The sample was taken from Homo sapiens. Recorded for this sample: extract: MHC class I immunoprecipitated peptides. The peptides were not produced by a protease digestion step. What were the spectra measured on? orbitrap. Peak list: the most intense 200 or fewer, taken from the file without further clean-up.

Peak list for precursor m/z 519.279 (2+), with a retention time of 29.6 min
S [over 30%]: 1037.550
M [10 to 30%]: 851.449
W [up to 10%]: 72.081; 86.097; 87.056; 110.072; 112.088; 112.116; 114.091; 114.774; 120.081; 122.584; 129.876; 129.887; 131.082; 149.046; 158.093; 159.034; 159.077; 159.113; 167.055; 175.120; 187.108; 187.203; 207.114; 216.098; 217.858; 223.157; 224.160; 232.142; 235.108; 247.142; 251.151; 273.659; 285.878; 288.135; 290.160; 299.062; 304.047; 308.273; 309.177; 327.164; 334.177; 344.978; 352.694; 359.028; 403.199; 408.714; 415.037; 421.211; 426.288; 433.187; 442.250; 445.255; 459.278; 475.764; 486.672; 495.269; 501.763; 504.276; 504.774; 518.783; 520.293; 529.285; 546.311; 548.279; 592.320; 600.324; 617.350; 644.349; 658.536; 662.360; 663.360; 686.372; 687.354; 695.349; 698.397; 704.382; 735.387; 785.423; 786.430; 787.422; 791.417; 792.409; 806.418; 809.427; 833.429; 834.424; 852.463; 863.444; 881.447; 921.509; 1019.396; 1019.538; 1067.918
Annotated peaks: 175.120 y(1)+ +R, 232.142 y(2)+ +G, 459.278 y(4)+ +AR, 546.311 y(5)+ +S, 273.659 y(5)++, 617.350 y(6)+ +A, 309.177 y(6)++, 704.382 y(7)+ +S, 352.694 y(7)++, 851.449 y(8)+ +F, 475.764 y(9)++ +V, 187.108 b(2)+ +SV, 334.177 b(3)+ +F, 421.211 b(4)+ +S, 806.418 b(8)+, 863.444 b(9)+ +G, 158.093 y(1)-NH3+, 442.250 y(4)-NH3+, 529.285 y(5)-NH3+, 600.324 y(6)-NH3+, 686.372 y(7)-H2O+, 687.354 y(7)-NH3+, 833.429 y(8)-H2O+, 834.424 y(8)-NH3+, 403.199 b(4)-H2O+, 159.113 a(2)+, 1037.550 prec+, 72.081 imm. V, 112.088 imm. R-NH3, 120.081 imm. F
Call: SVFSASARGR (prob. 0.90)
Modified residues: none
Theoretical neutral mass: 1036.5414 Da
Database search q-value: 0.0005
Protein match: E3 ubiquitin-protein ligase RNF19B (RNF19B, Q6ZMZ0)
Residues: 37-46
Organism: Homo sapiens
Observed mass: 1036.543 Da